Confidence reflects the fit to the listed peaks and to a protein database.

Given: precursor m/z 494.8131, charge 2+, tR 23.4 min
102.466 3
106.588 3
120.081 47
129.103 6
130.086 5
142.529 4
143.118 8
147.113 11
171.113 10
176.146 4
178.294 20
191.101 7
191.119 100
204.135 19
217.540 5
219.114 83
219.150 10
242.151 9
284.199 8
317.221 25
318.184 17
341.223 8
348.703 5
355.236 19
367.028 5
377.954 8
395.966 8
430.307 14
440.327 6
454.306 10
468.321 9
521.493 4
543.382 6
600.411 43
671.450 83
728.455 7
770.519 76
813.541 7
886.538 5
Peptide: AFVAGLLLGK, firm
Chemical formula: C48H81N11O11
Mass error: -0.1 ppm
Bond coverage: 7 of 9
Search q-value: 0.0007
From protein: TATA box-binding protein-associated factor RNA polymerase I subunit A (TAF1A, Q15573)
Protein positions: 404-413
Species: Homo sapiens
Measured neutral mass: 987.612 Da
Residues whose order the peaks leave open: A1-F2, G5-L6
What each peak is: y1 (147.113) | y2 (204.135) | y3 (317.221) | y4 (430.307) | y6 (600.411) | y7 (671.450) | y8 (770.519) | b2 (219.114) | b3 (318.184) | y1-H2O (129.103) | y1-NH3 (130.086) | a2 (191.119) | internal VA-CO (143.118) | internal VA (171.113) | internal AGL (242.151) | internal GLL (284.199) | internal VAGL (341.223) | internal AGLL (355.236) | imm F (120.081)

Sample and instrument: Source organism: Homo sapiens. Protein digestion was performed with trypsin. Which instrument? Orbitrap Fusion Lumos.